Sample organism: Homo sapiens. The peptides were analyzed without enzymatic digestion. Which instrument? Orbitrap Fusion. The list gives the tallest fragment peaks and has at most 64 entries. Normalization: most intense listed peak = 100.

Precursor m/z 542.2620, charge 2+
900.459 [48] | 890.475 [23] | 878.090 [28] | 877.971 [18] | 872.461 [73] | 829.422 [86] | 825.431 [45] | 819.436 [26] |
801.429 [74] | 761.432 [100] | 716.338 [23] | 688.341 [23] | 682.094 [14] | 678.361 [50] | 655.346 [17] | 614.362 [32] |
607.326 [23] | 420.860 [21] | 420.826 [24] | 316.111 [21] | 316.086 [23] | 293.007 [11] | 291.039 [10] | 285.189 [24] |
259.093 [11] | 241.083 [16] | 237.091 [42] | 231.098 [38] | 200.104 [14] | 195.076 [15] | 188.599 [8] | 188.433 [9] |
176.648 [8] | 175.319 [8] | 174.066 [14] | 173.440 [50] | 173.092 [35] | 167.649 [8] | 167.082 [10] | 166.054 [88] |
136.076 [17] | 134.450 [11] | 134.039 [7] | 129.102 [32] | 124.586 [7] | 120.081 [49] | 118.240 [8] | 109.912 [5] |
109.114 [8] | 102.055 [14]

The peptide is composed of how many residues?
Residues: 9.

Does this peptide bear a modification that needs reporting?
Yes, the following: oxidation on M9.

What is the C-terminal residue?
Residue: methionine (M).

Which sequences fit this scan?
EEFARTLAM[Oxidation]
Assignment confidence: secure

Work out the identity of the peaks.
102.055 -> a(1)+, 120.081 -> F immonium, 166.054 -> y(1)+, 173.092 -> y(2)-CH4SO+, 231.098 -> a(2)+, 237.091 -> y(2)+, 241.083 -> b(2)-H2O+, 259.093 -> b(2)+, 607.326 -> y(5)+, 614.362 -> y(6)-CH4SO+, 678.361 -> y(6)+, 716.338 -> b(6)-H2O+, 761.432 -> y(7)-CH4SO+, 825.431 -> y(7)+, 829.422 -> b(7)-H2O+, 890.475 -> y(8)-CH4SO+, 900.459 -> b(8)-H2O+

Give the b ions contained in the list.
b2.